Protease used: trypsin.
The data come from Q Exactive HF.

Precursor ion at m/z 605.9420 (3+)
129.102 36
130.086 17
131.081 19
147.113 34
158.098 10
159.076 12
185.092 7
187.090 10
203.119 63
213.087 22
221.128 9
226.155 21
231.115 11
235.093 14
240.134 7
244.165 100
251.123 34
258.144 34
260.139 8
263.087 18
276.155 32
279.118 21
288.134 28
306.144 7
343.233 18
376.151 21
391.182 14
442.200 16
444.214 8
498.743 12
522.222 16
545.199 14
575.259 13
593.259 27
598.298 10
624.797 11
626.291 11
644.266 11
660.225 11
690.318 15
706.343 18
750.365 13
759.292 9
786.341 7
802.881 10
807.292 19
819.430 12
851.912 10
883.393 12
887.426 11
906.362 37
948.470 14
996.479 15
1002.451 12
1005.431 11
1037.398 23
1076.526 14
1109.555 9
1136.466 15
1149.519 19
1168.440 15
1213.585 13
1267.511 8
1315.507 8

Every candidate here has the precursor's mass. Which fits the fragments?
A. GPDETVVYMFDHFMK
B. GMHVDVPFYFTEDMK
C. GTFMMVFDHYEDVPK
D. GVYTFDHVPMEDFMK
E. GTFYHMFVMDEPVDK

(C)

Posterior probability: 99%
Peak annotations: y_1 = 147.11, y_2 = 244.17, y_3 = 343.23, y_6 = 750.37, y_7 = 887.43, y_7++ = 444.21, y_8 = 1002.45, y_9 = 1149.52, y_9++ = 575.26, y_10++ = 624.80, y_11++ = 690.32, b_2 = 159.08, b_3 = 306.14, y_1-H2O = 129.10, y_1-NH3 = 130.09, y_2-H2O = 226.16, b_3-H2O = 288.13, a_2 = 131.08, DHYE internal = 545.20
Likely also present: LPDYLHQELLAMDEK, charge 3, m/z 605.64; its peaks: y_2 = 276.16, y_3 = 391.18, y_4 = 522.22, y_5 = 593.26, y_6 = 706.34, y_7 = 819.43, y_8 = 948.47, b_8 = 996.48, y_9 = 1076.53, b_9 = 1109.56, y_10 = 1213.59